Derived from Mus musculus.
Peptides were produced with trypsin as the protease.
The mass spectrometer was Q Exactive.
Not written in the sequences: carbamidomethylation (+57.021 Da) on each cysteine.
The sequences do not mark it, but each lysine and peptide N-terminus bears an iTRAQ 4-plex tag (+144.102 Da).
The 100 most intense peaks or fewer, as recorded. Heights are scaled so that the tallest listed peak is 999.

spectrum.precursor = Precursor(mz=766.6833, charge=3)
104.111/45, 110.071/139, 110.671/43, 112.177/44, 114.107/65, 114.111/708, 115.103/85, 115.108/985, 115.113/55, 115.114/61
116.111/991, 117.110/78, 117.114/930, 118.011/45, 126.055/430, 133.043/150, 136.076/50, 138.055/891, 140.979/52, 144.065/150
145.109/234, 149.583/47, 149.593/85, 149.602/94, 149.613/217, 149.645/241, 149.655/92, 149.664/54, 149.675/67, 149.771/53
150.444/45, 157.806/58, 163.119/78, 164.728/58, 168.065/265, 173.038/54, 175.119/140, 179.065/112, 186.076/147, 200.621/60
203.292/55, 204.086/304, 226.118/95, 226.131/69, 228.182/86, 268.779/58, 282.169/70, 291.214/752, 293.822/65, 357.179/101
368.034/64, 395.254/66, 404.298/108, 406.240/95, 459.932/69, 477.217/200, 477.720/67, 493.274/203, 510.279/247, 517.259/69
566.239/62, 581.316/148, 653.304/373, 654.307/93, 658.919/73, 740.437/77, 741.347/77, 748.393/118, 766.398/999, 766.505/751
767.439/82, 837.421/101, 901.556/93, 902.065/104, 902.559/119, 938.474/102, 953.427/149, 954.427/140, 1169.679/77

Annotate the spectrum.
291.214 -> y1 +K, 406.240 -> y2 +D, 493.274 -> y3 +S, 653.304 -> y4 +C, 837.421 -> y6 +AI, 938.474 -> y7 +T, 282.169 -> b1 +H, 395.254 -> b2 +L, 510.279 -> b3 +D, 581.316 -> b4 +A, 741.347 -> b5 +C, 953.427 -> b7-18, 477.217 -> b7-18^2+, 110.071 -> immonium H, 133.043 -> immonium C(cam), 145.109 -> intact tag, 114.107 -> tag reporter, 114.111 -> tag reporter, 115.103 -> tag reporter, 115.108 -> tag reporter, 115.113 -> tag reporter, 115.114 -> tag reporter, 116.111 -> tag reporter, 117.110 -> tag reporter, 117.114 -> tag reporter, 477.720 -> b7-18^2+ 13C, 654.307 -> y4 13C, 954.427 -> b7-18 13C

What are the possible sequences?
HLDACETM(ox)GNATAICSDK (confidence 99%)

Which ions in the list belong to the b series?
b1, b2, b3, b4 and b5.

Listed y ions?
y1, y2, y3, y4, y6 and y7.